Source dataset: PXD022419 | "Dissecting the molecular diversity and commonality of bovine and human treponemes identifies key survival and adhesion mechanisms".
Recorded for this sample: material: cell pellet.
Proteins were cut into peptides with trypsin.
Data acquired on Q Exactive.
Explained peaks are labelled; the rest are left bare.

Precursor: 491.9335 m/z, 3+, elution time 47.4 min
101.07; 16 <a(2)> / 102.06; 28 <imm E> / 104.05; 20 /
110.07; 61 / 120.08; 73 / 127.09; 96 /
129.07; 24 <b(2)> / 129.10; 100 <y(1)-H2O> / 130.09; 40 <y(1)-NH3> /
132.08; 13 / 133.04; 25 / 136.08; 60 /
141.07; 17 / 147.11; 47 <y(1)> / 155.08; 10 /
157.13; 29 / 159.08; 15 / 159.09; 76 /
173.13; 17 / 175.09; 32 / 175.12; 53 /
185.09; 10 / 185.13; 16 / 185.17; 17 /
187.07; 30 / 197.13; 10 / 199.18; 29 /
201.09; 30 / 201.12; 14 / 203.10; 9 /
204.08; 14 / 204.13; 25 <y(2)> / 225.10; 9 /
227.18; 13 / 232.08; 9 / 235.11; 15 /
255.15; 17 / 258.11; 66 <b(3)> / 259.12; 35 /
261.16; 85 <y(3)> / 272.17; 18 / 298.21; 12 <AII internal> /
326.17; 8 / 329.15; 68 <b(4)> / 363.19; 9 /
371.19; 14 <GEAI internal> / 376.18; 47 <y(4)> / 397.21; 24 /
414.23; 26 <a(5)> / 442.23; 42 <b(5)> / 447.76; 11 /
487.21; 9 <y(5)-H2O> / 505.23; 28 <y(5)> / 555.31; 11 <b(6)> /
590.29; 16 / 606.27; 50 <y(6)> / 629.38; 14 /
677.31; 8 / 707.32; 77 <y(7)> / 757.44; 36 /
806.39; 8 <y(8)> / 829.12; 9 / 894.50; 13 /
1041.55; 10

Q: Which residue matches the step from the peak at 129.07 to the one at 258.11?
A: Here the gap is 129.04, a match for glutamate (E) with its residue mass of 129.04.

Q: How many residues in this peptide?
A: Its length is 15 residues.

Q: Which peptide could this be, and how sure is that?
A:
* AGEAIIIVTTEDGGK [99%]